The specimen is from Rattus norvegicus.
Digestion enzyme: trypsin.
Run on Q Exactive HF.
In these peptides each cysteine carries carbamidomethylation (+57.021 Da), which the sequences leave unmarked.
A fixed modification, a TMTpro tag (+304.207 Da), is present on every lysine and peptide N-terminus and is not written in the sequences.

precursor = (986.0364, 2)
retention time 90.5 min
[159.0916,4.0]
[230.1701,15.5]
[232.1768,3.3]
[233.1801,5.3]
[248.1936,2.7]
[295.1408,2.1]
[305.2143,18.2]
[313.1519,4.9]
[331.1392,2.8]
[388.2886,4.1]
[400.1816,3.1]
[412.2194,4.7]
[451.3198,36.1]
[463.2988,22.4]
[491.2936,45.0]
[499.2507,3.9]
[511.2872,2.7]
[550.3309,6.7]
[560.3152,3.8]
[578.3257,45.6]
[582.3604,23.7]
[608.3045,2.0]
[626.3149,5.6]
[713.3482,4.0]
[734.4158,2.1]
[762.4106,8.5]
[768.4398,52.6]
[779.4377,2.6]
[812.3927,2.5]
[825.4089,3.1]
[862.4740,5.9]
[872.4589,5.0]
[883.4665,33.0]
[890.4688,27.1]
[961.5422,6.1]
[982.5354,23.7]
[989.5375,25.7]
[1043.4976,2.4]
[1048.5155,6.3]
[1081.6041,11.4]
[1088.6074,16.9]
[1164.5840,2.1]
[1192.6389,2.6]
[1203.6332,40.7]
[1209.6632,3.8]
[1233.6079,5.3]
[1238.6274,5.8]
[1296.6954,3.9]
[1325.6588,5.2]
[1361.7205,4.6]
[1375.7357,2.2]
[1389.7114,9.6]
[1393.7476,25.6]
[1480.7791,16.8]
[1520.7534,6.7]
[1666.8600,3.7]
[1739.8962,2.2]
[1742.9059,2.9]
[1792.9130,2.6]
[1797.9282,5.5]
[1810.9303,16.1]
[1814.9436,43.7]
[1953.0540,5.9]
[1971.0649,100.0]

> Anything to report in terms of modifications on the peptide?
None to report.

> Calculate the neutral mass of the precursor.
It comes to 1970.058 Da, via (m/z − 1.00728) × 2.

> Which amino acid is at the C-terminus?
Lysine, K.

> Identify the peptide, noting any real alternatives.
WSPSQVVDWMK - almost certain, 99%

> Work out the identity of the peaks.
[(451.3198, "y1+"), (582.3604, "y2+"), (768.4398, "y3+"), (883.4665, "y4+"), (982.5354, "y5+"), (1081.6041, "y6+"), (1209.6632, "y7+"), (1296.6954, "y8+"), (1393.7476, "y9+"), (1480.7791, "y10+"), (491.2936, "b1+"), (578.3257, "b2+"), (762.4106, "b4+"), (890.4688, "b5+"), (989.5375, "b6+"), (1088.6074, "b7+"), (1203.6332, "b8+"), (1389.7114, "b9+"), (1520.7534, "b10+"), (1192.6389, "y7-NH3+"), (1375.7357, "y9-H2O+"), (560.3152, "b2-H2O+"), (872.4589, "b5-H2O+"), (463.2988, "a1+"), (550.3309, "a2+"), (734.4158, "a4+"), (862.4740, "a5+"), (961.5422, "a6+"), (1361.7205, "a9+"), (1971.0649, "precursor+"), (295.1408, "int PSQ-H2O"), (313.1519, "int PSQ"), (400.1816, "int SPSQ"), (412.2194, "int PSQV"), (511.2872, "int PSQVV"), (626.3149, "int PSQVVD"), (159.0916, "imm(W)"), (305.2143, "tag ion")]

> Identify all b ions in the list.
b1, b2, b4, b5, b6, b7, b8, b9 and b10.